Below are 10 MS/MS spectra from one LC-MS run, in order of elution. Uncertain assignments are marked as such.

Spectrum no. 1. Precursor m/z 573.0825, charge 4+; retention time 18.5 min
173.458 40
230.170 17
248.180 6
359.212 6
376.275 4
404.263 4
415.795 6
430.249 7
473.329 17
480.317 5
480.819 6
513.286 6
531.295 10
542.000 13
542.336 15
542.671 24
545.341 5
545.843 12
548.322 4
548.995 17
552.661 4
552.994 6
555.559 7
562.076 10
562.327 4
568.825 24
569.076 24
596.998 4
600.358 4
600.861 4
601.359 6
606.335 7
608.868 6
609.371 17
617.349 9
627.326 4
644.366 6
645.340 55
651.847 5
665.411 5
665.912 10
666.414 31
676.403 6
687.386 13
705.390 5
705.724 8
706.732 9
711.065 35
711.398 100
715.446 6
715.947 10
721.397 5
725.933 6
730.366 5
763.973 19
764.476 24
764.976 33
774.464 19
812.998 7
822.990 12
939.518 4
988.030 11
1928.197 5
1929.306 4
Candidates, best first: {"(+229.16)-EATNPPVIQEEK(+229.16)PK(+229.16) with a sodium ion in place of a proton (+21.982 Da) (unlocalised)": "fairly confident, 90%"}
Source protein: Protein disulfide-isomerase A3 (PDIA3, P30101)
Organism: Homo sapiens
Fragment matches: b4+ = 645.34, parent-NH3++++ = 568.83, parent-NH3++++ M+1 = 569.08, y9++ = 774.46, y10+++ = 549.00, y2+ = 473.33, cleaved tag = 230.17, y10++ = 822.99, b3+ = 531.30, a4+ = 617.35, b2+ = 430.25, y13+++ = 644.37, b1+ = 359.21, b3-H2O+ = 513.29, y8++ = 725.93, y4++ M+1 = 480.82, y3++ = 415.80, y7++ = 676.40, y4++ = 480.32, y1+ = 376.28, b4-H2O+ = 627.33

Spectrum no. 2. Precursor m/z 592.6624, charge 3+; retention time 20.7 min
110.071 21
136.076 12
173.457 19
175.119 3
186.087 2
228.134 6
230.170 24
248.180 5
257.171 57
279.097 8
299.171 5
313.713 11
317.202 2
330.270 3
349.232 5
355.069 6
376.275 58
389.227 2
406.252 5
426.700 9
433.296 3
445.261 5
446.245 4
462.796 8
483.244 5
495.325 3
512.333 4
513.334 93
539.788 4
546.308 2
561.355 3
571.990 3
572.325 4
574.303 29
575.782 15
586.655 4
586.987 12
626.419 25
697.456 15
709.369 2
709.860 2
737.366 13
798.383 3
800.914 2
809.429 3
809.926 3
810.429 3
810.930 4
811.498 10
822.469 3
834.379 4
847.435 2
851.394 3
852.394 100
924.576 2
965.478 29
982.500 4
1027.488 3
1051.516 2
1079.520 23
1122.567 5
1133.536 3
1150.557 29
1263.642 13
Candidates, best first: {"(+229.16)-SQ(+0.98)QYDLNALHK(+229.16)": "tentative, 55%", "(+229.16)-SQQ(+0.98)YDLNALHK(+229.16)": "tentative, 45%"}
The doubt is over which residue is modified.
Fragment matches (best match): b5+ = 852.39, y2+ = 513.33, y1+ = 376.28, y2++ = 257.17, b6+ = 965.48, b8+ = 1150.56, b3+ = 574.30, y3+ = 626.42, cleaved tag = 230.17, b7+ = 1079.52, immonium H = 110.07, y4+ = 697.46, b4+ = 737.37, b9+ = 1263.64, immonium Y = 136.08, parent-NH3+++ = 586.99, y3++ = 313.71, y5+ = 811.50, internal YD = 279.10, y6++ = 462.80, internal LN = 228.13, y4++ = 349.23, y5++ = 406.25, a8+ = 1122.57, internal LNA = 299.17, b2+ = 446.25, b5-H2O+ = 834.38, parent-H2O+++ = 586.66, y2-H2O+ = 495.33, b8-NH3+ = 1133.54, y6+ = 924.58, a4+ = 709.37, internal NA = 186.09, b1+ = 317.20, a3+ = 546.31

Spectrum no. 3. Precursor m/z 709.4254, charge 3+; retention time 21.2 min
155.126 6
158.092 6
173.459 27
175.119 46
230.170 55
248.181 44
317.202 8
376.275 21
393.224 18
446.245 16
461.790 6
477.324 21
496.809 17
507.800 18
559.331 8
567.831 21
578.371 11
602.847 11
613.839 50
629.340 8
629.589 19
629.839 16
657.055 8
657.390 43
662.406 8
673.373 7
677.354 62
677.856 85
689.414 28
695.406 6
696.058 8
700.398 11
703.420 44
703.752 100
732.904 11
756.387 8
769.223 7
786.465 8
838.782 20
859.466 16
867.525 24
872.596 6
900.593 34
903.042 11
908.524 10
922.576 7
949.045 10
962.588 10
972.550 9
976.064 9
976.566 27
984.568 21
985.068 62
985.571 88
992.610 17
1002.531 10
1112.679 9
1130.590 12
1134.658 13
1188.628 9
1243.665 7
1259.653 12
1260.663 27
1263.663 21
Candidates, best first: {"(+229.16)-IK(+229.16)AEPDK(+229.16)IEAFR, carrying a sodium ion in place of a proton (+21.982 Da) at an undetermined site": "tentative, 40%"}
Fragment matches: parent-NH3+++ = 703.75, cleaved tag = 230.17, y1+ = 175.12, parent-H2O+++ = 703.42, b9++ = 867.53, b6++ = 567.83, y3+ = 393.22, y6+ = 992.61, y6++ = 496.81, b6+ = 1134.66, b10++ = 903.04, y8++ = 602.85, b4+ = 922.58, b4++ = 461.79, y1-NH3+ = 158.09

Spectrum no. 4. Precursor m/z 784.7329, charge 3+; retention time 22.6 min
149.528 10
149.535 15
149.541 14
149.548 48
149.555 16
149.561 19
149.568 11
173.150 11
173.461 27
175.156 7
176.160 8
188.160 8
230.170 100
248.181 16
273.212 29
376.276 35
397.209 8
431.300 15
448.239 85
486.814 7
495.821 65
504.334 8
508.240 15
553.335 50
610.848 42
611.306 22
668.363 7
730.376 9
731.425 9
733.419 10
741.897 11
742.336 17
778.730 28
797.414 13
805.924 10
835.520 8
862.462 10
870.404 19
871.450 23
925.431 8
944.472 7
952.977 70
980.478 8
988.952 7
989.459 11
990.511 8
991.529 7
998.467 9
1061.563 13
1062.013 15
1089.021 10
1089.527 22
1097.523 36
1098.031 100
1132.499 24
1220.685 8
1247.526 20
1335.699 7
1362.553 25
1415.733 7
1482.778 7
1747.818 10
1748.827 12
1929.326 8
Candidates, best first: {"(+229.16)-W(+31.99)YMQFDDDEK(+229.16)QK(+229.16)": "fairly confident, 90%"}
PTMs: a TMT 6/10/11-plex tag on the N-terminus, dioxidation on W1, a TMT 6/10/11-plex tag on K10 and a TMT 6/10/11-plex tag on K12
Formula: C97[13C]12H161N20[15N]3O32S
Mass error: +2.4 ppm
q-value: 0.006
Source protein: AP-2 complex subunit sigma (AP2S1, P53680)
Organism: Homo sapiens
Fragment matches: cleaved tag = 230.17, b1+ = 448.24, y11++ = 952.98, y4++ = 495.82, y5++ = 553.34, y6++ = 610.85, y1+ = 376.28, parent-H2O+++ = 778.73, b8+ = 1362.55, b6+ = 1132.50, y10++ = 871.45, b2+ = 611.31, b7+ = 1247.53, b4+ = 870.40, b3+ = 742.34, y3++ = 431.30, y9-NH3++ = 797.41, b11++ M+1 = 989.46, y8++ = 741.90, y9++ = 805.92, y2+ = 504.33, y6+ = 1220.69, b11++ = 988.95, y8+ = 1482.78, y11-NH3++ = 944.47, y7++ = 668.36, y4-H2O++ = 486.81

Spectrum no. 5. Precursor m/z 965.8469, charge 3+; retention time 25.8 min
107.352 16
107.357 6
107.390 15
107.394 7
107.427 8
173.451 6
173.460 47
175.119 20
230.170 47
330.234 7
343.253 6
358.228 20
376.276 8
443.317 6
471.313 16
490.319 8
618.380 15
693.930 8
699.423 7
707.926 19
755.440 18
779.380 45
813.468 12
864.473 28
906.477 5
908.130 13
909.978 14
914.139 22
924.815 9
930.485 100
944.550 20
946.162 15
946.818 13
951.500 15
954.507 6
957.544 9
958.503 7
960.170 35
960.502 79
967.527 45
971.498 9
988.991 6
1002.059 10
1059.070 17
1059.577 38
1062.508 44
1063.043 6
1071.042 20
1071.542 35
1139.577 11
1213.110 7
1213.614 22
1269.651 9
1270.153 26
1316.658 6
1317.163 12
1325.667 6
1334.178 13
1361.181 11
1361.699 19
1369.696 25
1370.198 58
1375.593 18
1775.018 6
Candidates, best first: {"(+229.16)-QLFHPEQLITGK(+229.16)EDAANNYAR with a sodium ion in place of a proton (+21.982 Da) (unlocalised)": "tentative, 40%"}
Fragment matches: parent-NH3+++ M+1 = 960.50, cleaved tag = 230.17, y7+ = 779.38, b14++ M+1 = 1059.58, parent-NH3+++ = 960.17, y17++ M+1 = 1071.54, y20++ M+1 = 1270.15, y17++ = 1071.04, y1+ = 175.12, b1+ = 358.23, b4+ = 755.44, b14++ = 1059.07, b2+ = 471.31, b3+ = 618.38, b19-NH3++ = 1317.16, y18++ = 1139.58, y20++ = 1269.65, y19++ = 1213.11, a1+ = 330.23, a2+ = 443.32

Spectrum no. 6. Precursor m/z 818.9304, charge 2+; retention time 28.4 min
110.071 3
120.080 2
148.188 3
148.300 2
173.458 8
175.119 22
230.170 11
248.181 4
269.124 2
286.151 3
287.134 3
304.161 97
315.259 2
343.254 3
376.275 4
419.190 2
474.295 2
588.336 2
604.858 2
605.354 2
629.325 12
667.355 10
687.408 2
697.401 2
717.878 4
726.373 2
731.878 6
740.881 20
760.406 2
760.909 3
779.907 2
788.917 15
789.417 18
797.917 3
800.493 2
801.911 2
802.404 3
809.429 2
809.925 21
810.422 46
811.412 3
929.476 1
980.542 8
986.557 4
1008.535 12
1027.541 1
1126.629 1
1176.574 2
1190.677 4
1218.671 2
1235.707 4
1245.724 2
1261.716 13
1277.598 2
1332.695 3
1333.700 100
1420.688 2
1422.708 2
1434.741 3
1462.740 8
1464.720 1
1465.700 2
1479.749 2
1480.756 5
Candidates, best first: {"(+229.16)-IMNVIGEPIDER and a sodium ion in place of a proton (+21.982 Da), position not fixed by the fragments": "fairly confident, 90%"}
Source protein: ATP synthase F(1) complex subunit beta, mitochondrial (ATP5F1B, P06576)
Organism: Homo sapiens
Fragment matches: b10+ = 1333.70, y2+ = 304.16, parent-NH3++ = 810.42, y1+ = 175.12, parent-H2O++ = 809.93, b7+ = 1008.54, y5+ = 629.33, cleaved tag = 230.17, b11+ = 1462.74, a7+ = 980.54, a9+ = 1190.68, y2-NH3+ = 287.13, b1+ = 343.25, y2-H2O+ = 286.15, a11+ = 1434.74, b4+ = 687.41, b3+ = 588.34, a1+ = 315.26, b9+ = 1218.67, y3+ = 419.19, b5+ = 800.49, b2+ = 474.30

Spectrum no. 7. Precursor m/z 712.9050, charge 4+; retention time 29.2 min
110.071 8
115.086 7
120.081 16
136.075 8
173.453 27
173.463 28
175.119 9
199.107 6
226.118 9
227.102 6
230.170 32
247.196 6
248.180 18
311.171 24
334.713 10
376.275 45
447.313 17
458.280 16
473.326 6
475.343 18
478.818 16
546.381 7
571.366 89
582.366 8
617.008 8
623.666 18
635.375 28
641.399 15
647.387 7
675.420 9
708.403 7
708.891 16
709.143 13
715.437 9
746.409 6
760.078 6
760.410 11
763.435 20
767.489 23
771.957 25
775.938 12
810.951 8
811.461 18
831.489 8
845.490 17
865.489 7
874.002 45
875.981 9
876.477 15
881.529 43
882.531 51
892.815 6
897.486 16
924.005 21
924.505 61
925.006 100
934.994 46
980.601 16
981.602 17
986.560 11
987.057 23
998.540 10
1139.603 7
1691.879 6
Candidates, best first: {"(+229.16)-EVIPVNVPEAQEEMK(+229.16)EVAK(+229.16) + a sodium ion in place of a proton (+21.982 Da) (site open)": "fairly confident, 90%"}
Source protein: Bifunctional glutamate/proline--tRNA ligase (EPRS1, P07814)
Organism: Homo sapiens
Fragment matches: b3+ = 571.37, y12++ = 934.99, y1+ = 376.28, b6+ = 881.53, cleaved tag = 230.17, internal PVN = 311.17, b5+ = 767.49, y12+++ = 623.67, b7+ M+1 = 981.60, y2+ = 447.31, b2+ = 458.28, b7+ = 980.60, y16+++ M+1 = 760.41, y4+ = 675.42, y6++ = 582.37, y10++ = 810.95, y16++ = 1139.60, y3+ = 546.38, parent-H2O++++ = 708.40, y16+++ = 760.08

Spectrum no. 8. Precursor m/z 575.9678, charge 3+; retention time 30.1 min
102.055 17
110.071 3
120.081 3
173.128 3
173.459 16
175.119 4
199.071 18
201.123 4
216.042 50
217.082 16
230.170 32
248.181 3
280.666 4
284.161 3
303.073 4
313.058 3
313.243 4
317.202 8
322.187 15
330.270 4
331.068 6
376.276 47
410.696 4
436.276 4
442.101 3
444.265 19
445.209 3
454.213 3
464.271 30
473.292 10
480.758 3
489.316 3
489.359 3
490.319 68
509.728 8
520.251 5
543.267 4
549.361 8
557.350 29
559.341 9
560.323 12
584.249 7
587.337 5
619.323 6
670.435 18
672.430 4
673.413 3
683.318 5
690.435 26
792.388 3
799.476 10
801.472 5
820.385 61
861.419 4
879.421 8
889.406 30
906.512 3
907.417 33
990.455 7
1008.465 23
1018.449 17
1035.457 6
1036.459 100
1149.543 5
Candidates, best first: {"(+229.16)-SFLY(+79.97)SELSNK(+229.16)": "confident, 99%"}
PTMs: a TMT 6/10/11-plex tag on the N-terminus, phosphorylation on Y4 and a TMT 6/10/11-plex tag on K10
Formula: C70[13C]8H123N14[15N]2O25P
Mass error: +1.4 ppm
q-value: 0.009
Source protein: A-kinase anchor protein 4 (AKAP4, Q5JQC9)
Organism: Homo sapiens
Fragment matches: b6+ = 1036.46, y2+ = 490.32, b4+ = 820.39, immonium Y(ph) = 216.04, y1+ = 376.28, b5+ = 907.42, cleaved tag = 230.17, b2+ = 464.27, b5-H2O+ = 889.41, y4+ = 690.44, a6+ = 1008.47, internal SE-H2O = 199.07, immonium E = 102.06, b6-H2O+ = 1018.45, internal SE = 217.08, y3-NH3+ = 560.32, y2-NH3+ = 473.29, b3-H2O+ = 559.34, a3+ = 549.36, b1+ = 317.20, a5+ = 879.42, internal Y(+79.97)S = 331.07, b7+ = 1149.54, y5-H2O+ = 801.47, internal LS = 201.12, y3-NH3++ = 280.67, a2+ = 436.28, y4-H2O+ = 672.43, internal Y(+79.97)S-CO = 303.07, immonium F = 120.08, a4+ = 792.39, internal LS-CO = 173.13, y4-NH3+ = 673.41, y6+ = 906.51, internal Y(+79.97)S-H2O = 313.06

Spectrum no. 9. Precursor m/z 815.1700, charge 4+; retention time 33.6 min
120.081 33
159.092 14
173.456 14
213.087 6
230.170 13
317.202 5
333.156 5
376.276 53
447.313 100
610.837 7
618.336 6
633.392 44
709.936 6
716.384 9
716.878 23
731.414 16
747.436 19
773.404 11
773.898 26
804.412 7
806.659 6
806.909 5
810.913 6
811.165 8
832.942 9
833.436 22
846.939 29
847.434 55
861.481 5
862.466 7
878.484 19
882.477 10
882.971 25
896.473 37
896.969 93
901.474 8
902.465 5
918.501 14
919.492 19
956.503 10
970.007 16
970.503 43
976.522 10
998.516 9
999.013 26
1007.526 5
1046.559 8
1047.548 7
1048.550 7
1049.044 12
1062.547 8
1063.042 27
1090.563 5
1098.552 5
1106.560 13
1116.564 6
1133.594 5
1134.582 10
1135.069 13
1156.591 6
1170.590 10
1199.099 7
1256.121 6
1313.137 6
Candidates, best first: {"(+229.16)-SGPFGQ(+0.98)IFRPDNFVFGQSGAGNNWAK(+229.16)": "fairly confident, 95%"}
PTMs: a TMT 6/10/11-plex tag on the N-terminus, deamidation on Q6 and a TMT 6/10/11-plex tag on K26
Formula: C144[13C]8H219N37[15N]2O41
Mass error: +1.5 ppm
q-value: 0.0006
Fragment matches: y2+ = 447.31, b14++ = 896.97, b13++ = 847.43, y1+ = 376.28, y3+ = 633.39, b15++ = 970.50, immonium F = 120.08, b17++ = 1063.04, b12++ = 773.90, b16++ = 999.01, b11++ = 716.88, y4+ = 747.44, immonium W = 159.09, y6+ = 918.50, b18++ = 1106.56, b19++ = 1135.07, cleaved tag = 230.17, b20++ = 1170.59, y6-NH3+ = 901.47, parent-NH3++++ M+1 = 811.17, y8+ = 1046.56, b21++ = 1199.10, b9++ = 610.84, b6+ = 804.41, b22++ = 1256.12, b23++ = 1313.14, parent-NH3++++ = 810.91, internal PD = 213.09, y9-NH3+ = 1116.56, b1+ = 317.20, y9+ = 1133.59, y5+ = 861.48, internal FGQ = 333.16

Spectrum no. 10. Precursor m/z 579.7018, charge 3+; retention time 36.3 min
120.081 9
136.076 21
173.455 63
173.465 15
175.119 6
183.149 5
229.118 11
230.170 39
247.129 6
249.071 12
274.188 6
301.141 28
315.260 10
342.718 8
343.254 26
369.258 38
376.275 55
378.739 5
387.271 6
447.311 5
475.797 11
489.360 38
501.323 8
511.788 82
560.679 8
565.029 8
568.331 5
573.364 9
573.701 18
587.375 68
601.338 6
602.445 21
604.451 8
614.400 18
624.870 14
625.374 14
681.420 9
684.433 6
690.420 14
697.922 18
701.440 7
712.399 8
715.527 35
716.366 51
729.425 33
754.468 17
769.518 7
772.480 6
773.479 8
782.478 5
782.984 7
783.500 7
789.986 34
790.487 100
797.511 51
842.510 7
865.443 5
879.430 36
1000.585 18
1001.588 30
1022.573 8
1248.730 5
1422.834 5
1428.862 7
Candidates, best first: {"(+229.16)-LGTLSALDILIK(+229.16) with a sodium ion in place of a proton (+21.982 Da) (unlocalised)": "fairly confident, 90%"}
Source protein: Cullin-associated NEDD8-dissociated protein 1 (CAND1, Q86VP6)
Organism: Homo sapiens
Fragment matches: y1+ = 376.28, cleaved tag = 230.17, y2+ = 489.36, y4+ = 715.53, b1+ = 343.25, y3+ = 602.45, parent-H2O+++ = 573.70, b4+ = 614.40, y11++ = 697.92, b6-H2O+ = 754.47, a1+ = 315.26, b8+ = 1022.57, b3+ = 501.32, b5+ = 701.44, b6+ = 772.48, b10+ = 1248.73

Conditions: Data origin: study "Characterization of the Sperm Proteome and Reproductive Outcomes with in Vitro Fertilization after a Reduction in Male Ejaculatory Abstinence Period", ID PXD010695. The analysed material came from Homo sapiens. Experimental condition: material: sperm from semen; clinical group: normal. The proteins were cleaved with trypsin. Acquisition details: instrument Orbitrap Fusion, fragmentation HCD.